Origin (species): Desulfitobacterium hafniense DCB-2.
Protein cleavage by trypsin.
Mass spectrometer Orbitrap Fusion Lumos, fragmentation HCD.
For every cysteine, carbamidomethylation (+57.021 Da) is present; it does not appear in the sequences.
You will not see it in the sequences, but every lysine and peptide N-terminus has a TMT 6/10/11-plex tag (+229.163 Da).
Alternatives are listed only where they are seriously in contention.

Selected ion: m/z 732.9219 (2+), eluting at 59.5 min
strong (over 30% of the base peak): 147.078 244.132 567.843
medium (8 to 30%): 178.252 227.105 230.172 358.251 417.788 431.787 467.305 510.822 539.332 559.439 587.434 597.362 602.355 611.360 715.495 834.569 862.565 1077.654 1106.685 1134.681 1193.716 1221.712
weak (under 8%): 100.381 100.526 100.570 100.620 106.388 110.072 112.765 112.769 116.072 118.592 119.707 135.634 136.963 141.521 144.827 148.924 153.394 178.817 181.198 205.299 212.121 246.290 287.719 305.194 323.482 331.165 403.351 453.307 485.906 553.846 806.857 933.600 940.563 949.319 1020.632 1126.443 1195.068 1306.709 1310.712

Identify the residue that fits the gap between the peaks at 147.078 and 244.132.
The gap is 97.054, which matches proline (P), residue mass 97.053.

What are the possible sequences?
#1 KQFASGGSPQ - 99%

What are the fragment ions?
- y1, 147.08
- y2-NH3, 227.11
- whole tag, 230.17
- y2, 244.13
- y3, 331.17
- b5++, 510.82
- b6++, 539.33
- a1, 559.44
- b7++, 567.84
- b1, 587.43
- b8-H2O++, 602.36
- b8++, 611.36
- b2, 715.50
- a3, 834.57
- b3, 862.57
- b4, 933.60
- b5, 1020.63
- b6, 1077.65
- a7, 1106.69
- b7, 1134.68
- a8, 1193.72
- b8, 1221.71

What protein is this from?
Small ribosomal subunit protein uS12 (rpsL, B8G1W1), residues 34 to 43.

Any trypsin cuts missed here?
1, C-terminal to K1.

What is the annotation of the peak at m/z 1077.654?
The signal at m/z 1077.654 corresponds to b6, namely the first 6 residues (KQFASG), charge 1+.

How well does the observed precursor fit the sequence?
Theoretical m/z 732.9142; mass error +10.5 ppm.